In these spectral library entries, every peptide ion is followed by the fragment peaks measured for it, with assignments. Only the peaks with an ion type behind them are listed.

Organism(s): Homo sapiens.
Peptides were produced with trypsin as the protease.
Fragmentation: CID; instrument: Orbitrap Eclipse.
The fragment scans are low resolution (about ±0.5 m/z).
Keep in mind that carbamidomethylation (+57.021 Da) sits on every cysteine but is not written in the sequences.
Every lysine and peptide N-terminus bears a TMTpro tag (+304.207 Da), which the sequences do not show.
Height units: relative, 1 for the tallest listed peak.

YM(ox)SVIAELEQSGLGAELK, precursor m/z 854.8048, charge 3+
<pre>
mass:451.32 | I:0.89 | assignment:y1;
mass:564.45 | I:0.75 | assignment:y2;
mass:614.44 | I:0.32 | assignment:b8++;
mass:678.90 | I:0.47 | assignment:b9++;
mass:693.51 | I:0.65 | assignment:y3;
mass:764.54 | I:0.57 | assignment:y4;
mass:786.57 | I:0.78 | assignment:b11++;
mass:801.38 | I:0.36 | assignment:b4;
mass:821.55 | I:0.92 | assignment:y5;
mass:871.64 | I:0.74 | assignment:b13++;
mass:900.15 | I:0.86 | assignment:b14++;
mass:914.57 | I:0.37 | assignment:b5;
mass:935.64 | I:0.96 | assignment:b15++;
mass:991.63 | I:0.39 | assignment:y7;
mass:1000.16 | I:0.72 | assignment:b16++;
mass:1056.70 | I:1.00 | assignment:b17++;
mass:1114.61 | I:0.38 | assignment:b7;
mass:1227.65 | I:0.33 | assignment:b8
</pre>
Confidence: high

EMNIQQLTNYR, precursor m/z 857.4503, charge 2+
<pre>
mass:434.30 | I:0.47 | assignment:b1;
mass:679.38 | I:0.73 | assignment:b3;
mass:794.41 | I:0.44 | assignment:y6;
mass:848.26 | I:0.37 | assignment:parent-H2O++;
mass:920.46 | I:0.45 | assignment:b5;
mass:922.45 | I:0.74 | assignment:y7;
mass:1048.51 | I:0.42 | assignment:b6;
mass:1149.61 | I:0.45 | assignment:y9;
mass:1161.70 | I:0.50 | assignment:b7;
mass:1280.68 | I:1.00 | assignment:y10
</pre>
Confidence: high